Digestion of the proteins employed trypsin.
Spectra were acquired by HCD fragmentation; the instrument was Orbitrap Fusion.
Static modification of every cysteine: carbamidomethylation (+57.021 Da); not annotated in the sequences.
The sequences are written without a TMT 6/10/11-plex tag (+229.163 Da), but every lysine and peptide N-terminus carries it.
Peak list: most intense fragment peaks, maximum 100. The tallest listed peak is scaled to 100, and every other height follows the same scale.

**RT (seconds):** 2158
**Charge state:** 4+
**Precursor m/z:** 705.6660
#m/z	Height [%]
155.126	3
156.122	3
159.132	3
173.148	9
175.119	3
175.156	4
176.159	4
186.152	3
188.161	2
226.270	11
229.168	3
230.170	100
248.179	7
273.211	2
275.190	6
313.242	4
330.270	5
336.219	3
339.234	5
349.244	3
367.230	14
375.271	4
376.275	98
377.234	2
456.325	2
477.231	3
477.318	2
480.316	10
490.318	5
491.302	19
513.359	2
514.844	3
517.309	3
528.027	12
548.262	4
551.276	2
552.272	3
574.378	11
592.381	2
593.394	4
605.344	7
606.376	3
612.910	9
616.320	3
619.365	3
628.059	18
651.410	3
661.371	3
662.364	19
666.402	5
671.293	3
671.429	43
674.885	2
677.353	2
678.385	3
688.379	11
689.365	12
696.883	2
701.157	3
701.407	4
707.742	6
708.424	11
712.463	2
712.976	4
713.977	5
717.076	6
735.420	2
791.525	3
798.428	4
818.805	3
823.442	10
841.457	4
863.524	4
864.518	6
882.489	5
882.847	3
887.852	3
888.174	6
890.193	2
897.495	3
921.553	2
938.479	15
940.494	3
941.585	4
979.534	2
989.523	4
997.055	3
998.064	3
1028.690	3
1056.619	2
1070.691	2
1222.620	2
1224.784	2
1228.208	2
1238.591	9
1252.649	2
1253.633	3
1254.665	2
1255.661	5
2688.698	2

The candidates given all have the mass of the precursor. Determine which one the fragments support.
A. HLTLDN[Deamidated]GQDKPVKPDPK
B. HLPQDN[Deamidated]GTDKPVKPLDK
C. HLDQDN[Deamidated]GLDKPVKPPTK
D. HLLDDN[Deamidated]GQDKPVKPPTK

D, HLLDDN[Deamidated]GQDKPVKPPTK. How many b and y ions match? 3 for A, 4 for B, 17 for C and 24 for D.

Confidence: 0.99
Annotated peaks:
ion	m/z
cleaved tag	230.170
y4 2+	336.219
a1	339.234
b1	367.230
y1	376.275
y2	477.318
b2	480.316
y5 2+	514.844
y8 3+	528.027
y3	574.378
b3	593.394
y7 2+	612.910
y11 3+	628.059
y12 3+	666.402
y4	671.429
precursor-H2O 4+	701.157
precursor-NH3 4+	701.407
b4	708.424
b13 3+	717.076
y8 2+	791.525
b10 2+	798.428
b5	823.442
b6	938.479
y11 2+	941.585
y5	1028.690
y13 2+	1056.619
y7	1224.784
b9	1238.591